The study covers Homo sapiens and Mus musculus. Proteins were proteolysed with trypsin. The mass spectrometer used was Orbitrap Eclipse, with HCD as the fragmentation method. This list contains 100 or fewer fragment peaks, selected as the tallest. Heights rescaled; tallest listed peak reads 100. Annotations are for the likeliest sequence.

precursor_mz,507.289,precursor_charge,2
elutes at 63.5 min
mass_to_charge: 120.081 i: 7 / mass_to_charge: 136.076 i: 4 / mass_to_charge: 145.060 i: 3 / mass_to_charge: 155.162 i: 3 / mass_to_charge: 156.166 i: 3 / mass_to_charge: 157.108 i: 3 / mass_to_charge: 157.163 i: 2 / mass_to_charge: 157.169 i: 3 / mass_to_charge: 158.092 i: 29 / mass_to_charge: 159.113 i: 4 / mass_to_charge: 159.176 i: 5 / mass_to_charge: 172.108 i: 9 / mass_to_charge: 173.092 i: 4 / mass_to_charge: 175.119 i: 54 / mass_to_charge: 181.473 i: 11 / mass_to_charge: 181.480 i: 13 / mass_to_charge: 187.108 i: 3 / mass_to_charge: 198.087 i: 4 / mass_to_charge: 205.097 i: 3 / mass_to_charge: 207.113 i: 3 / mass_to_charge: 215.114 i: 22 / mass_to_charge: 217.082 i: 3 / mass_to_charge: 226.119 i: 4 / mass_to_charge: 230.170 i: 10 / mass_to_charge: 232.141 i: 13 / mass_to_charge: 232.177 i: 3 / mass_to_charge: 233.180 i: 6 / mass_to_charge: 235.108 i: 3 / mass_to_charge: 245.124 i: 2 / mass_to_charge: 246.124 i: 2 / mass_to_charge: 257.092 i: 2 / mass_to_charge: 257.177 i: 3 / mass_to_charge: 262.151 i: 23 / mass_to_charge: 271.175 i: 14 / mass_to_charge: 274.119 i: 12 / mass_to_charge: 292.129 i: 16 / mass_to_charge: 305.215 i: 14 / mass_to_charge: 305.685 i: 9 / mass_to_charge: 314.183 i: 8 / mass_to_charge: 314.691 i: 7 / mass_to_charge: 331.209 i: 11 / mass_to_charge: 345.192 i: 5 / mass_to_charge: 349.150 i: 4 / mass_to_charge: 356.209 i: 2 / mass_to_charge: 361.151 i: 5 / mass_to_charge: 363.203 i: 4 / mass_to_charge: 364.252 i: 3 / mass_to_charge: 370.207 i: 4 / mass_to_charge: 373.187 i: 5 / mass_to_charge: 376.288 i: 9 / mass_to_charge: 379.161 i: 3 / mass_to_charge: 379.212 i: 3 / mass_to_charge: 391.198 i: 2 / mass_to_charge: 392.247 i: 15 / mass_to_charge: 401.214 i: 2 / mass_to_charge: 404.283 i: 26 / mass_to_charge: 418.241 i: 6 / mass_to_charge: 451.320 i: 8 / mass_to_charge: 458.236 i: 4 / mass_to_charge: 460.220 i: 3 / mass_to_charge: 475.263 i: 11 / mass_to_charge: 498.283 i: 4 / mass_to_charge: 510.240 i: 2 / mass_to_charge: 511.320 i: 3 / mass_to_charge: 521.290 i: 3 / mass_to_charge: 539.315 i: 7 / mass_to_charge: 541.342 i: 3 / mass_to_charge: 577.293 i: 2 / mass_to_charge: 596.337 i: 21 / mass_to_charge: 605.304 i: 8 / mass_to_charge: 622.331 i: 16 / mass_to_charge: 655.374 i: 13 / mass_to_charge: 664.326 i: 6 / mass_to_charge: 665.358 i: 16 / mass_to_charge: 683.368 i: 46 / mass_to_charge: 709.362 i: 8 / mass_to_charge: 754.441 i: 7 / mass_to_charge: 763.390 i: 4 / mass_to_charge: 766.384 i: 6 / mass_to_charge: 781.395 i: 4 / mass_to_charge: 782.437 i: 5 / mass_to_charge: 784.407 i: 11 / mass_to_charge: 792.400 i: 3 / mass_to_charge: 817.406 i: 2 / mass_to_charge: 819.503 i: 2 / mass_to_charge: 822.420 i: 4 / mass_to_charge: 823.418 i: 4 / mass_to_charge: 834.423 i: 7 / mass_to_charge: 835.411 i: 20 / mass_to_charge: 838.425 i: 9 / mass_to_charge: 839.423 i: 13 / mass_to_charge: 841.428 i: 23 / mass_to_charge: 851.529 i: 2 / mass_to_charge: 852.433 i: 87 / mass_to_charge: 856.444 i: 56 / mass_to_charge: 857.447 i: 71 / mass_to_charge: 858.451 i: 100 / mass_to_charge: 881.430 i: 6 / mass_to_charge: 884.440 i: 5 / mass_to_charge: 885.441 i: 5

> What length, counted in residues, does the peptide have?
7 residues.

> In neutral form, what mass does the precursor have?
From (m/z − 1.00728) × 2 we get 1012.563 Da.

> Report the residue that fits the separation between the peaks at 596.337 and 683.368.
The separation is 87.031, consistent with serine (S) at residue mass 87.032.

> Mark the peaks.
[(175.119, "y1"), (232.141, "y2"), (331.209, "y3"), (418.241, "y4"), (475.263, "y5"), (622.331, "y6"), (392.247, "b1"), (539.315, "b2"), (596.337, "b3"), (683.368, "b4"), (782.437, "b5"), (157.108, "y1-H2O"), (158.092, "y1-NH3"), (215.114, "y2-NH3"), (314.183, "y3-NH3"), (401.214, "y4-NH3"), (458.236, "y5-NH3"), (605.304, "y6-NH3"), (665.358, "b4-H2O"), (364.252, "a1"), (511.320, "a2"), (655.374, "a4"), (754.441, "a5"), (498.283, "prec-H2O++"), (274.119, "int. FGS-H2O"), (292.129, "int. FGS"), (391.198, "int. FGSV"), (120.081, "imm(F)"), (305.215, "whole tag")]

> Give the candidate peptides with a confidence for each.
(tmtpro)-SFGSVGR
Confidence: 99%
Not ruled out: nothing close